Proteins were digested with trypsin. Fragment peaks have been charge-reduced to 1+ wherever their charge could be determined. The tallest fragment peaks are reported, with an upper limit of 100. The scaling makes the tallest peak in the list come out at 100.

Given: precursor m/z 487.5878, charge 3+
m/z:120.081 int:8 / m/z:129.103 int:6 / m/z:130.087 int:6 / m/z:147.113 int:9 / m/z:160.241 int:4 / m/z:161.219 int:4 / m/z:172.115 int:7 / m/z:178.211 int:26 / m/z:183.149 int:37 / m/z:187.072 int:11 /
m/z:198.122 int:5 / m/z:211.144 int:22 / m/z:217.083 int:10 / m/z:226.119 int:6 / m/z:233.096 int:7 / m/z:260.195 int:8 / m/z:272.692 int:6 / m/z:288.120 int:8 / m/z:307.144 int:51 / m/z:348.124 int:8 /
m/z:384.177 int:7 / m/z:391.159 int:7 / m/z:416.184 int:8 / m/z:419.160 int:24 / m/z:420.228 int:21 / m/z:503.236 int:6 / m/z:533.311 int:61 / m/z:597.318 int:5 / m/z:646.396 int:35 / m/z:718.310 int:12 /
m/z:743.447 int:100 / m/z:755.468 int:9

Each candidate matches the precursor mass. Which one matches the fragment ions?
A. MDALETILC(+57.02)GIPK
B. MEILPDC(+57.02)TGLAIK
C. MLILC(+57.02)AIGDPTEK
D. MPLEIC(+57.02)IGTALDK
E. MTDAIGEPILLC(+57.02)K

Best fit: E
A count of matched b and y ions gives 1 for A, 2 for B, 1 for C, 1 for D and 10 for E.

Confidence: near certain, 99%
Peak labels: 129.103 -> y1-H2O; 130.087 -> y1-NH3; 147.113 -> y1; 183.149 -> internal-PI-CO; 187.072 -> internal-DA; 211.144 -> internal-PI; 217.083 -> internal-TD; 233.096 -> b2; 288.120 -> internal-TDA; 307.144 -> y2; 348.124 -> b3; 419.160 -> b4; 420.228 -> y3; 533.311 -> y4; 646.396 -> y5; 718.310 -> b7; 743.447 -> y6